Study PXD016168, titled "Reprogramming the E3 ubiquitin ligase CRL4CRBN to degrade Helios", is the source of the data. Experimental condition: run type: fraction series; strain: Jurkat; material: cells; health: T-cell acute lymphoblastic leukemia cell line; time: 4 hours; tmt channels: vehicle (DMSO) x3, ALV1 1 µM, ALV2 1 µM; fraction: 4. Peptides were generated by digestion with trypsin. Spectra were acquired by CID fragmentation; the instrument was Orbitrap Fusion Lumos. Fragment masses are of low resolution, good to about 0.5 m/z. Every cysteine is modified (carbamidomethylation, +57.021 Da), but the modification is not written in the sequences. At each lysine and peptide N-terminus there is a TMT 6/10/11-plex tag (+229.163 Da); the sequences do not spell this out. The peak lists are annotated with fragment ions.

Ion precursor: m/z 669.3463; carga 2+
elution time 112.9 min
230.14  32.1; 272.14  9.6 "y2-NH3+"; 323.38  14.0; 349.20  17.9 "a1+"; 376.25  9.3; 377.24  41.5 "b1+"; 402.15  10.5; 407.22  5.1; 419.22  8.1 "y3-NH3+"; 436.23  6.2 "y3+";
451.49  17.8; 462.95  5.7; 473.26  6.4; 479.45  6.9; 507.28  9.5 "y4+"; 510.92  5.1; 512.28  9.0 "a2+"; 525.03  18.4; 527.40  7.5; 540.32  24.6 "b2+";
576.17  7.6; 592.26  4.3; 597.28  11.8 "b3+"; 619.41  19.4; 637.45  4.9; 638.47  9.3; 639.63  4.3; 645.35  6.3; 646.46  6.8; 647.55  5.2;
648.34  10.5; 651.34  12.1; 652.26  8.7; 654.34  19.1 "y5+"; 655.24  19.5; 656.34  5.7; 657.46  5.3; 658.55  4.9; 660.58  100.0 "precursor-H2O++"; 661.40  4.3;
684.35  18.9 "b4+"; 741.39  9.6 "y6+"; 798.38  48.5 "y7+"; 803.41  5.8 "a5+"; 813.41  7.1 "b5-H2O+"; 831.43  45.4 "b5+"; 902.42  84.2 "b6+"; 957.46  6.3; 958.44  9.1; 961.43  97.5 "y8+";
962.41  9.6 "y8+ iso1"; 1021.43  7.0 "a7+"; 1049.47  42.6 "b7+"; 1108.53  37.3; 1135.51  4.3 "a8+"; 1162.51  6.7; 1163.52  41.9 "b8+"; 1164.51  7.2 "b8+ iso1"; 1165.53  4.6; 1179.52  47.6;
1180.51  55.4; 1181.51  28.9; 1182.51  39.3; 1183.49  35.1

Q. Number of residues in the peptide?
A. Peptide length = 9 residues.

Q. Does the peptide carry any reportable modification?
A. Modifications to report: none.

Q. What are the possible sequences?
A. {"FYGSFAFNR": "99%"}

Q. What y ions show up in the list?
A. y3, y4, y5, y6, y7 and y8.

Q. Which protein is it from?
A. Transcription initiation factor TFIID subunit 2 (TAF2, Q6P1X5), residues 531 to 539.

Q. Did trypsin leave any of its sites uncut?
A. There are none.